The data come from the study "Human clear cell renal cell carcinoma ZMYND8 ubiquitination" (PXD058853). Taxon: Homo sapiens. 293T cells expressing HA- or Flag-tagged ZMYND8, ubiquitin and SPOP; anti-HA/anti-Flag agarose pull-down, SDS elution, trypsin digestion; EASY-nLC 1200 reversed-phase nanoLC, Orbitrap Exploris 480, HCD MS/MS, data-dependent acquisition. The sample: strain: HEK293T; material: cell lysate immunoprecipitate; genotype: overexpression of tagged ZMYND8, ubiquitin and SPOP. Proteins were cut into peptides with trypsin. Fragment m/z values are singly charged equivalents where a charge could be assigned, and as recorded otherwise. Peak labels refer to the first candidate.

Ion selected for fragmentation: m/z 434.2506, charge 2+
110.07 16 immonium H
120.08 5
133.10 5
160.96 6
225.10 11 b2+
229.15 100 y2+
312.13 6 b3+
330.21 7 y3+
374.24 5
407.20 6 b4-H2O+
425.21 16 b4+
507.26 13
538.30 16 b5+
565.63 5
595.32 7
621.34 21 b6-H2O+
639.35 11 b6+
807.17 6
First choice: HSSLITPL, 0.99
Elemental formula: C39H66N10O12
Calculated mass: 866.4862 Da
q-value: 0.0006
Source protein: DNA-dependent protein kinase catalytic subunit (PRKDC, P78527)
Location: 2787-2794
Organism: Homo sapiens
Measured neutral mass: 866.487 Da
Residues whose order the peaks leave open: H1-S2, P7-L8